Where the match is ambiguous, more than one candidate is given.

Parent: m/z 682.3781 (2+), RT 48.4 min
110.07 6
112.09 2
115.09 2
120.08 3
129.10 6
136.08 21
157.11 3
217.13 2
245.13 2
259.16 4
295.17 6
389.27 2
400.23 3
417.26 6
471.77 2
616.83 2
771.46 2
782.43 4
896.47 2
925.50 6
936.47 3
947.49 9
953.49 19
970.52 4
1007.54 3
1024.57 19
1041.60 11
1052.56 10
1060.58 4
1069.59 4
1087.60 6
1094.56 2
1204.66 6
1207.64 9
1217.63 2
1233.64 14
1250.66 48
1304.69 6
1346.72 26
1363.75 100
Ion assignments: {"imm. R-NH3": 112.09, "imm. F": 120.08, "imm. Y": 136.08, "y2": 295.17, "a3": 389.27, "b6(2+)": 400.23, "b3": 417.26, "b10(2+)": 616.83, "b6-NH3": 782.43, "b7-NH3": 896.47, "y8": 947.49, "b8-NH3": 953.49, "b8": 970.52, "a9": 1041.60, "b9-NH3": 1052.56, "y9": 1060.58, "b9": 1069.59, "y10": 1207.64, "parent": 1363.75}
Potential peptides:
  RFIPRENGVYL (99%)
PTMs: none
Formula: C63H98N18O16
Monoisotopic mass: 1362.7408 Da
Explained intensity: 56%
Organism: Homo sapiens
Stretches of unproven order: P4-E6, N7-G8

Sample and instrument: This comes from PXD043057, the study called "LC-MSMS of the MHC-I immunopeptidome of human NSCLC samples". The sample was sourced from Homo sapiens. The sample: material: lung tumor tissue; clinical group: non-small cell lung carcinoma; extract: MHC class I immunoprecipitation (W6/32), eluted peptides. Protease treatment was omitted before the peptides were measured. Data acquired on orbitrap.